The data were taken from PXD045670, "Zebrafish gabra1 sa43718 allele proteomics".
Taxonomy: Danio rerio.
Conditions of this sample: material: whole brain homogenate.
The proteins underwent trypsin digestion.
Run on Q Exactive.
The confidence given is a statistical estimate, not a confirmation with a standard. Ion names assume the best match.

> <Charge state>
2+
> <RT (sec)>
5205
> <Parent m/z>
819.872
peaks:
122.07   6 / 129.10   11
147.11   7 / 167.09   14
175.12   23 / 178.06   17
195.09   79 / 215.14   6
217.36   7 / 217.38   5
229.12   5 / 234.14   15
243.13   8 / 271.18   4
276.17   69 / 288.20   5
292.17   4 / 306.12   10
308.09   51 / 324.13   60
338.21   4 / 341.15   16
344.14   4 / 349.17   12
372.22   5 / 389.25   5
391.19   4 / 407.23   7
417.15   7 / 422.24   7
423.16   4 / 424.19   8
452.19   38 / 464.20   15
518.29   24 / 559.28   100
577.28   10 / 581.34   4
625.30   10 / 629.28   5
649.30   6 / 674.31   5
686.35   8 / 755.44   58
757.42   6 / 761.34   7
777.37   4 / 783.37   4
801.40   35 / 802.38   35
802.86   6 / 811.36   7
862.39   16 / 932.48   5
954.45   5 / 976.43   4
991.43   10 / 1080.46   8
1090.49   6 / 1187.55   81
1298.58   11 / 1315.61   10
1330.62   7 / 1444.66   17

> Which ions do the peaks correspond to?
175.12 y1 +R | 276.17 y2 +T | 391.19 y3 +D | 559.28 y5 +PA | 674.31 y6 +D | 761.34 y7 +S | 862.39 y8 +T | 991.43 y9 +E | 1090.49 y10 +V | 1187.55 y11 +P | 1315.61 y12 +Q | 1444.66 y13 +E | 195.09 b2 +GH | 324.13 b3 +E | 452.19 b4 +Q | 1080.46 b10 | 1298.58 y12-17 | 649.30 y12-18^2 | 306.12 b3-18 | 167.09 a2 | 424.19 a4 | 811.36 precursor-17^2 | 229.12 int. VE | 629.28 int. PVETSD

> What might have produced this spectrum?
GHEQPVETSDPADTR, probability 0.99

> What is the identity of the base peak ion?
The ion at m/z 559.28 is y5, corresponding to the last 5 residues (PADTR), charge 1+.

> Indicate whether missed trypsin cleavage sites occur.
Missed cleavages: none.

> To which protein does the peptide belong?
Mannosidase beta-like (manbal, A0A8M1P6N5), residues 47 to 61.

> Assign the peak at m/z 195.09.
Peak at m/z 195.09, assigned b2: the first 2 residues (GH), charge 1+.